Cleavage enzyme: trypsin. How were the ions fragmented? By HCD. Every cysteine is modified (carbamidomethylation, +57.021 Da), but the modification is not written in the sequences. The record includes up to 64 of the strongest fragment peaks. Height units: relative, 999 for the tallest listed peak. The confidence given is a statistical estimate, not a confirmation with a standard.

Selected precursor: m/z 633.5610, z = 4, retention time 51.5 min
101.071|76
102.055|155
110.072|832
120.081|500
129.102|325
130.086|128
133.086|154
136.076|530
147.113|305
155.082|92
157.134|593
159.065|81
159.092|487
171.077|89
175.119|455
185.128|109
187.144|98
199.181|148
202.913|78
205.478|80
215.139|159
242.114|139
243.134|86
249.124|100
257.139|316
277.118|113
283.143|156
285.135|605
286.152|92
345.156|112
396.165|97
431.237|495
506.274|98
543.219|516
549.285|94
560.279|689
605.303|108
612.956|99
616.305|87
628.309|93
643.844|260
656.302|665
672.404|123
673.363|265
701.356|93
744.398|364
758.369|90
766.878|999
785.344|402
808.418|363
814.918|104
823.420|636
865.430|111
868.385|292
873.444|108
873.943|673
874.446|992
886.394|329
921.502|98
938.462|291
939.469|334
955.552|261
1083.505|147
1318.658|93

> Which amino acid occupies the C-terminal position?
Arginine, written R.

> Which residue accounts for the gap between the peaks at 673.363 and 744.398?
Taking the difference yields 71.035, in agreement with alanine (A), residue mass 71.037.

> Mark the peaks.
175.119,y1
431.237,y3
560.279,y4
673.363,y5
744.398,y6
873.444,y7
643.844,y10++
701.356,y11++
766.878,y12++
823.420,y13++
549.285,y13+++
873.943,y14++
938.462,y15++
285.135,b2
543.219,b4
656.302,b5
785.344,b6
886.394,b7
286.152,y2-NH3
758.369,y12-NH3++
865.430,y14-NH3++
396.165,b3-H2O
868.385,b7-H2O
257.139,a2
628.309,a5
157.134,internal AL-CO
185.128,internal AL
187.144,internal TI-CO
215.139,internal TI
243.134,internal EL
249.124,internal FE-CO
277.118,internal FE
101.071,Q immonium
102.055,E immonium
110.072,H immonium
120.081,F immonium
874.446,y14++ isotope

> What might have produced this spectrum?
1. HFEELETIMDREKEALEQQR (confidence 0.99)

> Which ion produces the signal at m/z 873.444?
m/z 873.444, ion y7, the last 7 residues (EALEQQR), charge 1+.